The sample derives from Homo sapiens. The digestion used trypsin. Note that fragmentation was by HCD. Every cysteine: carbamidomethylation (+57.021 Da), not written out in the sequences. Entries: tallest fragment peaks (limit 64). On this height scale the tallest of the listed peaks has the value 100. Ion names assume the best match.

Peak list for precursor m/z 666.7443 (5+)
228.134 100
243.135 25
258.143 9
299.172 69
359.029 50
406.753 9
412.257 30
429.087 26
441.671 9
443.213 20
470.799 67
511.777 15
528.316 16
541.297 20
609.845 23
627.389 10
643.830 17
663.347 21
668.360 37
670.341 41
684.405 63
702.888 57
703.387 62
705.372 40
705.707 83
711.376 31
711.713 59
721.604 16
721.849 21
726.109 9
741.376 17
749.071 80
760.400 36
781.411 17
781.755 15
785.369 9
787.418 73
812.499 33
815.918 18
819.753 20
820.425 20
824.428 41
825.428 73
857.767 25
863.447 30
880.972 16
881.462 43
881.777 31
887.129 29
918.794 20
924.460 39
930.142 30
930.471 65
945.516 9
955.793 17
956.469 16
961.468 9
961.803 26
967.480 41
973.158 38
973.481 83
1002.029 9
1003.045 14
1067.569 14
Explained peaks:
627.389: y6
684.405: y7 +G
812.499: y8 +K
406.753: y8^2+
470.799: y9^2+ +K
528.316: y10^2+ +D
609.845: y11^2+ +Y
702.888: y12^2+ +W
760.400: y13^2+ +D
824.428: y14^2+ +Q
880.972: y15^2+ +I
1002.029: y17^2+ +NK
668.360: y17^3+
711.376: y18^3+ +E
749.071: y19^3+ +L
787.418: y20^3+ +D
825.428: y21^3+ +N
863.447: y22^3+ +N
887.129: y23^3+ +A
930.142: y24^3+ +E
973.158: y25^3+ +E
228.134: b2 +VQ
299.172: b3 +A
412.257: b4 +L
541.297: b5 +E
670.341: b6 +E
741.376: b7 +A
258.143: y2-17
815.918: y14-17^2+
243.135: int(LE)
443.213: int(ALEE)
703.387: y12^2+ iso1
711.713: y18^3+ iso1
930.471: y24^3+ iso1
Match: VQALEEANNDLENKIQDWYDKKGPAAIQK picked at isotope +1
Assignment confidence: 0.85
Not ruled out: none in contention
PTMs: none
Calculated mass: 3327.6735 Da
Intensity explained: 63%
Cleavages seen: 21 of 28
Protein match: Keratin, type I cytoskeletal 9 (KRT9, P35527)
Organism: Homo sapiens
Order not shown by the fragments: V1-Q2, N13-K14, P24-K29